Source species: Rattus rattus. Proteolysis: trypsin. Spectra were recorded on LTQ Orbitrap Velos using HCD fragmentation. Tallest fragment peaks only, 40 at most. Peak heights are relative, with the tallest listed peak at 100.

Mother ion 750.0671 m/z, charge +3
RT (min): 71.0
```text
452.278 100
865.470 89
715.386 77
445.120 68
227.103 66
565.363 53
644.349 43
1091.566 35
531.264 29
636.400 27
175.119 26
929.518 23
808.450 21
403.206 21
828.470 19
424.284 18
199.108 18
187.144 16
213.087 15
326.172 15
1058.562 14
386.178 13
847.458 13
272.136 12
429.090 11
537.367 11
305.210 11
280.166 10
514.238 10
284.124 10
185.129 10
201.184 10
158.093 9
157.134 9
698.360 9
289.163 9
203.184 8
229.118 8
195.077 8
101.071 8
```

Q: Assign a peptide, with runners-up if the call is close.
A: [+304.2054]-FIADGGPEVETIALQNNR - 99%

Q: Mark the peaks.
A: 175.119 -> y1, 289.163 -> y2, 403.206 -> y3, 531.264 -> y4, 644.349 -> y5, 715.386 -> y6, 828.470 -> y7, 929.518 -> y8, 1058.562 -> y9, 452.278 -> b1, 565.363 -> b2, 636.400 -> b3, 808.450 -> b5, 865.470 -> b6, 1091.566 -> b8, 158.093 -> y1-NH3, 272.136 -> y2-NH3, 386.178 -> y3-NH3, 514.238 -> y4-NH3, 698.360 -> y6-NH3, 847.458 -> b6-H2O, 424.284 -> a1, 537.367 -> a2, 157.134 -> int(IA-CO), 185.129 -> int(IA), 199.108 -> int(PE-CO), 227.103 -> int(PE), 229.118 -> int(EV), 284.124 -> int(GPE), 326.172 -> int(PEV), 101.071 -> imm Q, 305.210 -> tag ion

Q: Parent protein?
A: SURP and G-patch domain-containing protein 1 (Sugp1, Q68FU8, Rattus norvegicus), residues 270 to 287.

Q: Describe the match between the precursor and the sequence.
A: Taking 750.0673 as the calculated m/z, the error equals -0.3 ppm.

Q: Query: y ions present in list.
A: y1, y2, y3, y4, y5, y6, y7, y8 and y9.